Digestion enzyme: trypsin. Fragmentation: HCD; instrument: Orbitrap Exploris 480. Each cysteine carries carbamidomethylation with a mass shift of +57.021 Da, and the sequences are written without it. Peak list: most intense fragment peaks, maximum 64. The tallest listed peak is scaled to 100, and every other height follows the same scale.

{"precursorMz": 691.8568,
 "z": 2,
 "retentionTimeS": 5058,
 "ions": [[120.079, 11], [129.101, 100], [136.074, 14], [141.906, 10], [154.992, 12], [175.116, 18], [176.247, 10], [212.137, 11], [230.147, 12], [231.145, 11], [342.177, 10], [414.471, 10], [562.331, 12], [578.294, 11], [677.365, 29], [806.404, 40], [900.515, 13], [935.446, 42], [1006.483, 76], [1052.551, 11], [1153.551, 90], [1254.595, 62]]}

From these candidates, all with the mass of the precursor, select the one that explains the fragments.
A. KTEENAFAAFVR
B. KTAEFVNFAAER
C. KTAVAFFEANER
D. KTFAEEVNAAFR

The peptide is KTFAEEVNAAFR (D).

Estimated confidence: 0.99
Interpreted peaks: 175.116: y1; 578.294: y5; 677.365: y6; 806.404: y7; 935.446: y8; 1006.483: y9; 1153.551: y10; 1254.595: y11; 230.147: b2; 212.137: b2-H2O; 120.079: immonium F